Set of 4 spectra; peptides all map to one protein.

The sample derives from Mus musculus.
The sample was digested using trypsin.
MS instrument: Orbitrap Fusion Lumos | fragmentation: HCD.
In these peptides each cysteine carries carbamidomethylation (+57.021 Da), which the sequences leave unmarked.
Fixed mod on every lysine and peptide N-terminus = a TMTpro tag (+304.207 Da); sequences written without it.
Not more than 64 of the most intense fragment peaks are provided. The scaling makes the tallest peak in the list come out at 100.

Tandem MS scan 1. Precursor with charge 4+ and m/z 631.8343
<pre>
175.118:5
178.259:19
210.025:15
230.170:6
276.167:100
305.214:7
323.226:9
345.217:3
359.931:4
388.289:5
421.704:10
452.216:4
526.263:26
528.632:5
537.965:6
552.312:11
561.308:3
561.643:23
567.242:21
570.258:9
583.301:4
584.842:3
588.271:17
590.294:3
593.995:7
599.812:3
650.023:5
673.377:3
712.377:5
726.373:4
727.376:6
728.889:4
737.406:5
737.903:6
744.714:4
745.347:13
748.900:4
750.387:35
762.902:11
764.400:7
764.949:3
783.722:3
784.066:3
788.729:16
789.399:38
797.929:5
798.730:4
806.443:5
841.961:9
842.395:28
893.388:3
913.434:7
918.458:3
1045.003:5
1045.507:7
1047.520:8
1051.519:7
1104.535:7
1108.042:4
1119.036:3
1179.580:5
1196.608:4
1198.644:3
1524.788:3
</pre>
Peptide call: RVECSDQKAPPAGEDTR
ID confidence: very strong
Peak assignments:
175.12 → y1
276.17 → y2
745.35 → y7
842.40 → y8
421.70 → y8²⁺
913.43 → y9
673.38 → y10²⁺
737.41 → y11²⁺
345.22 → b3²⁺
1051.52 → b6
526.26 → b6²⁺
1179.58 → b7
590.29 → b7²⁺
806.44 → b8²⁺
537.97 → b8³⁺
841.96 → b9²⁺
561.64 → b9³⁺
594.00 → b10³⁺
650.02 → b12³⁺
750.39 → b15³⁺
784.07 → b16³⁺
728.89 → y11-NH3²⁺
797.93 → b8-NH3²⁺
452.22 → internal PPAGE
567.24 → internal PPAGED
305.21 → intact tag
737.90 → y11²⁺ M+1

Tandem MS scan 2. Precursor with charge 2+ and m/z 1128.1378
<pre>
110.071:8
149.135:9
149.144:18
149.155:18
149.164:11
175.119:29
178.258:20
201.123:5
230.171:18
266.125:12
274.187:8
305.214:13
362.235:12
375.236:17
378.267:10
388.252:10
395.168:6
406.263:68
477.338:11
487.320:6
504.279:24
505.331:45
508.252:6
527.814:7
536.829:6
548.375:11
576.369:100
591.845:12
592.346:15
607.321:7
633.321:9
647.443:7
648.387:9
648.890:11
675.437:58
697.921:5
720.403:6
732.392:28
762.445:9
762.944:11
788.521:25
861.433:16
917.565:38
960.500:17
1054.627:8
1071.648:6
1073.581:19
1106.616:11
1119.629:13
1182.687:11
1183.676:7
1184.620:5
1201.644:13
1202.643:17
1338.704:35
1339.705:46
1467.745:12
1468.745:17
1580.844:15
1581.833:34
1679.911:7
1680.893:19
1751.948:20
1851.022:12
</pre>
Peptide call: TVAVLEHQLVEVEETVR
ID confidence: very strong
Peak assignments:
175.12 → y1
274.19 → y2
375.24 → y3
504.28 → y4
633.32 → y5
732.39 → y6
861.43 → y7
960.50 → y8
1073.58 → y9
1201.64 → y10
1338.70 → y11
1467.75 → y12
1580.84 → y13
1679.91 → y14
406.26 → b1
505.33 → b2
576.37 → b3
675.44 → b4
788.52 → b5
917.57 → b6
1054.63 → b7
1182.69 → b8
591.85 → b8²⁺
648.39 → b9²⁺
697.92 → b10²⁺
762.45 → b11²⁺
1184.62 → y10-NH3
487.32 → b2-H2O
378.27 → a1
477.34 → a2
548.38 → a3
647.44 → a4
1119.63 → parent-NH3²⁺
201.12 → internal TV
266.13 → internal HQ
395.17 → internal EHQ
508.25 → internal LEHQ
110.07 → imm H
305.21 → intact tag
592.35 → b8²⁺ M+1
648.89 → b9²⁺ M+1
762.94 → b11²⁺ M+1
1202.64 → y10 M+1
1339.71 → y11 M+1
1468.75 → y12 M+1

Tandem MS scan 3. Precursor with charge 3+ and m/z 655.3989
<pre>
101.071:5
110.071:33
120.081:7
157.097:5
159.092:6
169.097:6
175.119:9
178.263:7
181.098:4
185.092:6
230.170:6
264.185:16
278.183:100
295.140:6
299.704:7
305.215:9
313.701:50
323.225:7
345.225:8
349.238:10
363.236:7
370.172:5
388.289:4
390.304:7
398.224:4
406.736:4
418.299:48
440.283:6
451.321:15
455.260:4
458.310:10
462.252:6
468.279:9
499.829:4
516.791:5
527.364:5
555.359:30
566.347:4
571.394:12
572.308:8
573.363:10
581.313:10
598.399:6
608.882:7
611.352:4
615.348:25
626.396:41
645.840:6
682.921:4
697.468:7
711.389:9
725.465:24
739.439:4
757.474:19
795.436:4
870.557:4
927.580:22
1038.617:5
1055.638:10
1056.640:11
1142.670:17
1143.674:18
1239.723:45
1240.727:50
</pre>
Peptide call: LHAVPSQGLWLLGLR
ID confidence: very strong
Peak assignments:
175.12 → y1
345.23 → y3
458.31 → y4
571.39 → y5
757.47 → y6
870.56 → y7
927.58 → y8
1055.64 → y9
1142.67 → y10
1239.72 → y11
418.30 → b1
555.36 → b2
278.18 → b2²⁺
626.40 → b3
313.70 → b3²⁺
725.47 → b4
363.24 → b4²⁺
1038.62 → y9-NH3
390.30 → a1
527.36 → a2
598.40 → a3
697.47 → a4
157.10 → internal PS-CO
185.09 → internal PS
370.17 → internal PSQG
101.07 → imm Q
110.07 → imm H
159.09 → imm W
305.22 → intact tag
1056.64 → y9 M+1
1143.67 → y10 M+1
1240.73 → y11 M+1

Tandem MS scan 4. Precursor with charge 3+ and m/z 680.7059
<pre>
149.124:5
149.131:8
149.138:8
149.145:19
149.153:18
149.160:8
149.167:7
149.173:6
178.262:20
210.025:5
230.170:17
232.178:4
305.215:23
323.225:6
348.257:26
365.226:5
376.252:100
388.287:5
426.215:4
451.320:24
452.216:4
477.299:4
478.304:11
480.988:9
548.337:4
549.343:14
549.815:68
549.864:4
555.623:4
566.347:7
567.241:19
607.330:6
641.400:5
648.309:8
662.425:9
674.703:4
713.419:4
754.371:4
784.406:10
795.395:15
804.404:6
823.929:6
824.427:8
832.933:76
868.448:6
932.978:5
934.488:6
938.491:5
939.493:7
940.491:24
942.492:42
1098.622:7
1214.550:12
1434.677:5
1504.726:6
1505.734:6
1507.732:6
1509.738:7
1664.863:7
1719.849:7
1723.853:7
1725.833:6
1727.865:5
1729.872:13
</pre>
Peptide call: APPAGEDTRQFDK
ID confidence: very strong
Peak assignments:
451.32 → y1
566.35 → y2
713.42 → y3
1098.62 → y6
549.82 → y6²⁺
607.33 → y7²⁺
784.41 → y11²⁺
1664.86 → y12
832.93 → y12²⁺
555.62 → y12³⁺
376.25 → b1
641.40 → b4
942.49 → b7
795.40 → b12²⁺
548.34 → y2-H2O
823.93 → y12-H2O²⁺
824.43 → y12-NH3²⁺
348.26 → a1
674.70 → parent-H2O³⁺
452.22 → internal PPAGE
567.24 → internal PPAGED
305.22 → intact tag

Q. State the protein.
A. Tripartite motif-containing protein 72 (Trim72, Q1XH17).

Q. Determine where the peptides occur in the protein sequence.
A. TVAVLEHQLVEVEETVR (150-166), RVECSDQKAPPAGEDTR (310-326), APPAGEDTRQFDK (318-330), LHAVPSQGLWLLGLR (372-386).

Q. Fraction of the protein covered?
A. covered=53; length=477 residues; coverage=11%